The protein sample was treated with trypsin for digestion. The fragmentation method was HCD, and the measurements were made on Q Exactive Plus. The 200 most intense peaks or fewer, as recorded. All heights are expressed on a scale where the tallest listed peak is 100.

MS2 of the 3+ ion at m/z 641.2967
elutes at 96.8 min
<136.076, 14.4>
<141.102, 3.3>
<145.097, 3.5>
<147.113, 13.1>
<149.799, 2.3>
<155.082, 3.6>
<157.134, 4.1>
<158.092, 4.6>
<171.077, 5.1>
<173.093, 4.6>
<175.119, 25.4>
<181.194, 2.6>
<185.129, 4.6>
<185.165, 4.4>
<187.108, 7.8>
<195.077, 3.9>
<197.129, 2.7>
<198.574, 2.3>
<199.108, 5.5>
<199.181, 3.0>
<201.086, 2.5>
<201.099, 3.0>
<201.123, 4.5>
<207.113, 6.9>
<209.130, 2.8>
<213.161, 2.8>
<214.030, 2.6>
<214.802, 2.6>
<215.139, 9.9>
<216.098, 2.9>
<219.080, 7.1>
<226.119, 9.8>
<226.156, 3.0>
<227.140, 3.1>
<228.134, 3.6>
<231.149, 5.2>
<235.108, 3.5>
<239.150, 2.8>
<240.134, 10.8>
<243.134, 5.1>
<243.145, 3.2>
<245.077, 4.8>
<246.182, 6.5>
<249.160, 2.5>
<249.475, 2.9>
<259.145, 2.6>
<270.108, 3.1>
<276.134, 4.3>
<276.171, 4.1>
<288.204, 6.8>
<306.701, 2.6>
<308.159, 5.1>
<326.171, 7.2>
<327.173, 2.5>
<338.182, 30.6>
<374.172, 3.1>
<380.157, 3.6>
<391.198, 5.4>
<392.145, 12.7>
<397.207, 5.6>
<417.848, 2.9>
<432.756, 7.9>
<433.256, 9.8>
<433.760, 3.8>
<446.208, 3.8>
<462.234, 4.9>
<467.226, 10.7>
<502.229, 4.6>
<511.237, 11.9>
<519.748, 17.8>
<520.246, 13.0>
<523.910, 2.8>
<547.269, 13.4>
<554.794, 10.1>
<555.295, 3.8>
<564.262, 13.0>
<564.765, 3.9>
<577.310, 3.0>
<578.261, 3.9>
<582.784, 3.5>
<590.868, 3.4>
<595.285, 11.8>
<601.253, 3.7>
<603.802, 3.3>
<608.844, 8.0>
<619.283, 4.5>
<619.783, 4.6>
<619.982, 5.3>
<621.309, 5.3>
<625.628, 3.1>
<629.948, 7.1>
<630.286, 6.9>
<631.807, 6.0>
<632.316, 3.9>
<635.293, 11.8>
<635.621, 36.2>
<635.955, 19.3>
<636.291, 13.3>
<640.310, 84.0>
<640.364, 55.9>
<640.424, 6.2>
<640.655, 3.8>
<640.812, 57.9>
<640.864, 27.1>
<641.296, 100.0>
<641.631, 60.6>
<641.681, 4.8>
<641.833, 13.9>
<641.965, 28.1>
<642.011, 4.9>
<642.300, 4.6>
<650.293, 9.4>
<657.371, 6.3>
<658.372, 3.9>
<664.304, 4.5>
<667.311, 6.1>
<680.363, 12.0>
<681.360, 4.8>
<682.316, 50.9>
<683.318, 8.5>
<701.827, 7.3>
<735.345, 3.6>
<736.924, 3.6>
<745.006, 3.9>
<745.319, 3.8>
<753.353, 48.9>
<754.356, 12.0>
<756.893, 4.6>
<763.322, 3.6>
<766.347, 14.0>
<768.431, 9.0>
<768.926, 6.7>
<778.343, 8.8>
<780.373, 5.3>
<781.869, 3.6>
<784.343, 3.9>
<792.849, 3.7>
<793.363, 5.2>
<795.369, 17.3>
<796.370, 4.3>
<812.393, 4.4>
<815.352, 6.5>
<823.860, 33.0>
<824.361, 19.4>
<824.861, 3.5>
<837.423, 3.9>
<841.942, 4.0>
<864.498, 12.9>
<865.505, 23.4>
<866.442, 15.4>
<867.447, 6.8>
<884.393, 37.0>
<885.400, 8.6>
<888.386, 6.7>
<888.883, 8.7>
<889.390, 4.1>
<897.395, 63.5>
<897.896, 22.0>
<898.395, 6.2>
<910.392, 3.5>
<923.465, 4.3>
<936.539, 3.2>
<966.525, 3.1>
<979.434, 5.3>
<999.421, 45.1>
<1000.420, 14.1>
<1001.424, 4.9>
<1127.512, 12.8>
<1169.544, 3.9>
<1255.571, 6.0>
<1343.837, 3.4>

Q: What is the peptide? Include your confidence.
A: KFDEFQKDMASQEYR, 0.99

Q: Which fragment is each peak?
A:
m/z 136.076: imm Y
m/z 158.092: y1-NH3
m/z 175.119: y1
m/z 216.098: int SQ
m/z 245.077: int DE
m/z 259.145: b2-NH3
m/z 276.134: int FQ
m/z 276.171: b2
m/z 338.182: y2
m/z 374.172: b3-NH3
m/z 391.198: b3
m/z 392.145: int FDE
m/z 446.208: int KDMA
m/z 462.234: b7 2+
m/z 467.226: y3
m/z 502.229: b4-H2O
m/z 511.237: b8-NH3 2+
m/z 519.748: b8 2+
m/z 520.246: b8 2+ isotope
m/z 564.262: y9 2+
m/z 564.765: y9 2+ isotope
m/z 578.261: y4-NH3
m/z 595.285: y4
m/z 619.283: y10-H2O 2+
m/z 619.783: y10-NH3 2+
m/z 635.293: precursor-H2O 3+
m/z 635.621: precursor-NH3 3+
m/z 635.955: precursor-NH3 3+ isotope
m/z 636.291: precursor-NH3 3+ 2nd isotope
m/z 641.296: precursor 3+
m/z 641.631: precursor 3+ isotope
m/z 641.965: precursor 3+ 2nd isotope
m/z 642.300: precursor 3+ 3rd isotope
m/z 664.304: b11 2+
m/z 667.311: b5
m/z 682.316: y5
m/z 683.318: y5 isotope
m/z 701.827: y11 2+
m/z 735.345: y6-H2O
m/z 753.353: y6
m/z 754.356: y6 isotope
m/z 766.347: y12 2+
m/z 778.343: b6-NH3
m/z 784.343: b13-NH3 2+
m/z 792.849: b13 2+
m/z 795.369: b6
m/z 796.370: b6 isotope
m/z 815.352: y13-NH3 2+
m/z 823.860: y13 2+
m/z 824.361: y13 2+ isotope
m/z 824.861: y13 2+ 2nd isotope
m/z 884.393: y7
m/z 885.400: y7 isotope
m/z 888.386: y14-H2O 2+
m/z 888.883: y14-NH3 2+
m/z 889.390: y14-NH3 2+ isotope
m/z 897.395: y14 2+
m/z 897.896: y14 2+ isotope
m/z 898.395: y14 2+ 2nd isotope
m/z 923.465: b7
m/z 999.421: y8
m/z 1000.420: y8 isotope
m/z 1001.424: y8 2nd isotope
m/z 1127.512: y9
m/z 1255.571: y10

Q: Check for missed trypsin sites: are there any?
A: Missed after K1 and K7; count 2.

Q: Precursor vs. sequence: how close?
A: Error +0.3 ppm vs. calculated m/z 641.2965.